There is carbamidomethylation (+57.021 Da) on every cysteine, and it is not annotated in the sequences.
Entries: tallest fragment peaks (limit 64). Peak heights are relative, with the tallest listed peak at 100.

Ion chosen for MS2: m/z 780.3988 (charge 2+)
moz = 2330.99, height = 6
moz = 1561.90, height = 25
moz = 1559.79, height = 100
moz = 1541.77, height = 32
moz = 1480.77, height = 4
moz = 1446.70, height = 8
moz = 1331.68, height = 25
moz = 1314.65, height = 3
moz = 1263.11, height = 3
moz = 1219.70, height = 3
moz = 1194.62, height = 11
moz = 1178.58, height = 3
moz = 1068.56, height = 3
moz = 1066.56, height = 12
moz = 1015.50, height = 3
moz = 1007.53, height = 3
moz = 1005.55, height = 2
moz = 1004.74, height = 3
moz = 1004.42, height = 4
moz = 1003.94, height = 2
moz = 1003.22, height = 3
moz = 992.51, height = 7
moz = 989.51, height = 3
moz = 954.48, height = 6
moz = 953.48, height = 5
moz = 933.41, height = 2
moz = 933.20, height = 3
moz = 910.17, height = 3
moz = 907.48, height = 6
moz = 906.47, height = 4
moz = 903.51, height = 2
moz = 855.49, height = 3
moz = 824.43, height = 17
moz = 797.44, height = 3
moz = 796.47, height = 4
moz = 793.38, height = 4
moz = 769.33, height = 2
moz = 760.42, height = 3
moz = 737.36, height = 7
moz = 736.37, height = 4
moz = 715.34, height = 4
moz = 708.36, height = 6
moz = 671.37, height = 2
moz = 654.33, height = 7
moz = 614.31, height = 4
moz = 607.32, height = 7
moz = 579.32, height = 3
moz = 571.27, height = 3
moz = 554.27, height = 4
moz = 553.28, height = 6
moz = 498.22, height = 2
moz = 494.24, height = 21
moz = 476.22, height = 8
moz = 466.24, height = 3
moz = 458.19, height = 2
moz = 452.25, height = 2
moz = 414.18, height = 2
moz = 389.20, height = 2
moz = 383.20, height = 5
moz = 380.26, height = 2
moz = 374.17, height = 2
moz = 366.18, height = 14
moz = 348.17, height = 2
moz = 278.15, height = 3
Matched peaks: y2 278.15; y4 553.28; y5 654.33; y7 824.43; y8 953.48; y9 1066.56; y10 1194.62; y11 1331.68; y12 1446.70; b3 366.18; b4 494.24; b5 607.32; b6 736.37; b7 793.38; b8 906.47; b9 1007.53; y11-NH3 1314.65; y12-NH3++ 715.34; b3-H2O 348.17; b4-H2O 476.22; b9-H2O 989.51; a4 466.24; a6 708.36; precursor 1559.79
Sequence: LN[Deamidated]HQLEGLTFQMK - very high
Modifications: deamidation on N2
Monoisotopic mass: 1558.7814 Da
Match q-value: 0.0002
Measured neutral mass: 1558.783 Da
Residues the ladder does not order: F10-Q11, M12-K13

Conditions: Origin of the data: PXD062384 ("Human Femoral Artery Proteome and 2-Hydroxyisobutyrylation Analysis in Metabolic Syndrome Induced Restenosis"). The sample is from Homo sapiens. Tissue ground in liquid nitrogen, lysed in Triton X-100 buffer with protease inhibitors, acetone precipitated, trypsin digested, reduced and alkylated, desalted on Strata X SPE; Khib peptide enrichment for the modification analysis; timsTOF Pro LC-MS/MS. The protein sample was treated with trypsin for digestion. Instrument = timsTOF Pro. Processing: isotope clusters collapsed and converted to charge 1; other peaks left as measured.